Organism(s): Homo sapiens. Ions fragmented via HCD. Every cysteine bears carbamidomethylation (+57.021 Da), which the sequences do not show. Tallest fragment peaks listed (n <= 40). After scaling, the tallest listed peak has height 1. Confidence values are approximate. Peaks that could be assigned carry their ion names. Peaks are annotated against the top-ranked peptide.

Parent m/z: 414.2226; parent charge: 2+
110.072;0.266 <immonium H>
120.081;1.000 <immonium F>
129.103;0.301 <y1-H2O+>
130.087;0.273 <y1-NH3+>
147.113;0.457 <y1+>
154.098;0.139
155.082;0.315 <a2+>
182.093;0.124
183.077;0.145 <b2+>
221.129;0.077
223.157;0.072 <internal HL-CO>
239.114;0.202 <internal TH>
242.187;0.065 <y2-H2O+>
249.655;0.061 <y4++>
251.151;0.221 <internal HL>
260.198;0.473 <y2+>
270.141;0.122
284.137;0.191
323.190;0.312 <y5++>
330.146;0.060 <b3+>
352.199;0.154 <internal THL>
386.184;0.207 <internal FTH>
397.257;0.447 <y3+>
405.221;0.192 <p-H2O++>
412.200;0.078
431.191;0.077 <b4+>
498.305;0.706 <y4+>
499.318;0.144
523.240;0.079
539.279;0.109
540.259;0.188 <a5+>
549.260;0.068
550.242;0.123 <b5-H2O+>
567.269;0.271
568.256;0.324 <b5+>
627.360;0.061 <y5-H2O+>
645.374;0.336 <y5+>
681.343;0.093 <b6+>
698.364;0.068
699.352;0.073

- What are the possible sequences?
  (-17.03)-QAFTHLK [90%]

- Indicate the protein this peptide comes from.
  Nuclear RNA export factor 1 (NXF1, Q9UBU9), residues 601 to 607.